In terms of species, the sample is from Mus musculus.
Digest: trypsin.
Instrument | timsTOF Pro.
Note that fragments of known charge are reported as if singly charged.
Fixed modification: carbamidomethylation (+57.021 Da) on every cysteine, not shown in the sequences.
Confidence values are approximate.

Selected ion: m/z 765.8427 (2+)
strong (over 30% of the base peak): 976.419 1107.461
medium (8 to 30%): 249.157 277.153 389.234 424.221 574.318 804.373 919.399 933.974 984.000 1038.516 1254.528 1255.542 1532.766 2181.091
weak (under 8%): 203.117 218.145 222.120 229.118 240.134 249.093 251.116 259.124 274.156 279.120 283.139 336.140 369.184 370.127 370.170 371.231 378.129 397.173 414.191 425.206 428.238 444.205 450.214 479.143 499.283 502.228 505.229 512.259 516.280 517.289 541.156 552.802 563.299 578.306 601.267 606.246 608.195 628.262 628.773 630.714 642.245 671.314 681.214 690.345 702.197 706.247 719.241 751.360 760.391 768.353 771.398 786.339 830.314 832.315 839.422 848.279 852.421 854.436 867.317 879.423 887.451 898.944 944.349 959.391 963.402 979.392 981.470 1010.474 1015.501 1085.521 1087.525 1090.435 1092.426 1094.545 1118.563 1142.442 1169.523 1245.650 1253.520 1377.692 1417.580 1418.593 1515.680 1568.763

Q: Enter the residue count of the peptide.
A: 13 residues in total.

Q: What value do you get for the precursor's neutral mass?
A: It is 1529.671 Da, since (m/z − 1.00728) × 2 gives that value.

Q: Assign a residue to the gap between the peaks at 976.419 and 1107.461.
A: The step is 131.042; methionine (M) has residue mass 131.040 and matches it.

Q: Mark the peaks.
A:
976.419: y9
1107.461: y10
1255.542: y11 isotope
1254.528: y11
919.399: y8
424.221: b3
277.153: b2
574.318: y5
249.157: a2
804.373: y7
389.234: y3
499.283: y4-H2O
959.391: y9-NH3
1418.593: y12 isotope
1417.580: y12
1090.435: y10-NH3
371.231: y3-H2O
1142.442: b10

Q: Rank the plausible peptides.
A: {"LYFMGDDDGQLEK": 0.99}

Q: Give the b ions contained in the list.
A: b2, b3 and b10.